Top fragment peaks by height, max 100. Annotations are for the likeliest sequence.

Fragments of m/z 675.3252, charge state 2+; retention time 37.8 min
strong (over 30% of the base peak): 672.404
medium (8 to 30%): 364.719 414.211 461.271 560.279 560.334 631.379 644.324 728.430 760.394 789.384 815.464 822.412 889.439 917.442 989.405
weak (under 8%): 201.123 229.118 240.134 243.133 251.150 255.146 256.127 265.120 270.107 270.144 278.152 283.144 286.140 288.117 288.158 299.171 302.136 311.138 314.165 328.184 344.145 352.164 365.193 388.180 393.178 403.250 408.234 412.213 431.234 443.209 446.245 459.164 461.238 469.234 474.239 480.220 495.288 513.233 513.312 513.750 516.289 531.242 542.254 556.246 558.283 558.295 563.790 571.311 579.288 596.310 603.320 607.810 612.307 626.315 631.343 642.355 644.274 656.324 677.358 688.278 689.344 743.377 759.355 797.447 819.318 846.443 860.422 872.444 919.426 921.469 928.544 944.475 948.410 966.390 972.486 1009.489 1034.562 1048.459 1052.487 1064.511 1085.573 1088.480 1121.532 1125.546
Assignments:
917.442 y9
789.384 y7
286.140 b3
603.320 y5
229.118 b2
1121.532 y11
860.422 y8
201.123 a2
1064.511 y10
948.410 b10
516.289 y4
Likeliest peptide: DLGFGADASNINR
Probability correct: 90%
Mods: none; Molecular formula: C56H88N18O21; Calculated monoisotopic mass: 1348.6371 Da; Mass error: -1.0 ppm; Share of listed intensity explained: 13%; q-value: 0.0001; Observed mass: 1348.636 Da; Stretches of unproven order: D1-L2, D7-A8, I11-R13

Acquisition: The sample derives from Arabidopsis thaliana. Recorded for this sample: extract: IgG bead affinity purification, in-gel tryptic digest. Cleaved with trypsin. Data were collected on maXis.